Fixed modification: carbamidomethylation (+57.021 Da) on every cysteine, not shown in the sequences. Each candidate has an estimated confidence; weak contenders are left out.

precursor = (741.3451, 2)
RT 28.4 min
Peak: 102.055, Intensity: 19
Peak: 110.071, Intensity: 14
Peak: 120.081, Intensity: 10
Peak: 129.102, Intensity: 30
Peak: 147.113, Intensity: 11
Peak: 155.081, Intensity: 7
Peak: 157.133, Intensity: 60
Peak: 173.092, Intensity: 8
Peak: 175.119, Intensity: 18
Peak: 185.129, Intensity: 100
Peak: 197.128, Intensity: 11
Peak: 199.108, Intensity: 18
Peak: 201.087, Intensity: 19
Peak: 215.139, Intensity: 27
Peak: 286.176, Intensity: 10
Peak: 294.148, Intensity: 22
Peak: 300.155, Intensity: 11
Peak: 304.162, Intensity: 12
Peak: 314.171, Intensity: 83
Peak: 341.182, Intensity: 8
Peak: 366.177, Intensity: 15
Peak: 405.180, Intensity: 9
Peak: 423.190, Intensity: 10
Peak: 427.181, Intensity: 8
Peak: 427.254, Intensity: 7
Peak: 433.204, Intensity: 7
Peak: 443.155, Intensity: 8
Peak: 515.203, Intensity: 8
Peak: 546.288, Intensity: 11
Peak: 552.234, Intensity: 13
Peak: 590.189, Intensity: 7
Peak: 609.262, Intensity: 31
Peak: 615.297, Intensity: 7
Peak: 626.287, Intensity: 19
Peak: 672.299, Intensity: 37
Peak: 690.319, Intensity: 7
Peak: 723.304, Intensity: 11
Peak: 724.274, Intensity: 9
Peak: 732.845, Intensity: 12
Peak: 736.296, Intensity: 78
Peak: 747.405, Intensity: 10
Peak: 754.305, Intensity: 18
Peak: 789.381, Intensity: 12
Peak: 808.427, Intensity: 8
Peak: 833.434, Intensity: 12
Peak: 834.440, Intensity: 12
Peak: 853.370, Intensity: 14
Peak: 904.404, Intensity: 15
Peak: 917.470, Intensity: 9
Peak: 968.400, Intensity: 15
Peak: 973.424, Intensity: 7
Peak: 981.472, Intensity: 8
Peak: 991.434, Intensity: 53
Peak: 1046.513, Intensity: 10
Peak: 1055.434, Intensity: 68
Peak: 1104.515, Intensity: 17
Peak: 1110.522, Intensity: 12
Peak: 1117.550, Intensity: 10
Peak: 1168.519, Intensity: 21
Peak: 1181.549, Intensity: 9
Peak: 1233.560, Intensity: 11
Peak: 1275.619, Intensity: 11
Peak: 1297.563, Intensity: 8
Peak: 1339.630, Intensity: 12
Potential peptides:
1) LAEISDVW[+15.9949]EEM[+15.9949]K | highly likely
Theoretical neutral mass: 1480.6756 Da
Share of listed intensity explained: 61%
Bond coverage: 10 of 11
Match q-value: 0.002
Order taken from the database: L1-A2
Labelled peaks: 147.11 y1+ | 294.15 y2+ | 423.19 y3+ | 552.23 y4+ | 754.31 y5+ | 853.37 y6+ | 968.40 y7+ | 1055.43 y8+ | 1168.52 y9+ | 1297.56 y10+ | 185.13 b2+ | 314.17 b3+ | 427.25 b4+ | 129.10 y1-H2O+ | 405.18 y3-H2O+ | 736.30 y5-H2O+ | 789.38 y6-CH4SO+ | 904.40 y7-CH4SO+ | 991.43 y8-CH4SO+ | 1104.52 y9-CH4SO+ | 1233.56 y10-CH4SO+ | 157.13 a2+ | 286.18 a3+ | 173.09 int(AE-CO) | 201.09 int(AE) | 102.06 Imm-E

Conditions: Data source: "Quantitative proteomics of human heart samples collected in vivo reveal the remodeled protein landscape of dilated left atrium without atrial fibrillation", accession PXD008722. The sample is from Homo sapiens. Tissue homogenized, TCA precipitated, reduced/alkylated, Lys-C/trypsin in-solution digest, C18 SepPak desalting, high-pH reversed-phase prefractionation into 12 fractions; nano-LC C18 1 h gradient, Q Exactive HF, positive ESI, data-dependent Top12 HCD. Recorded for this sample: material: right atrium biopsy; clinical group: mitral valve regurgitation; fraction: 7. Enzyme used for proteolysis: trypsin. The fragments were produced by HCD.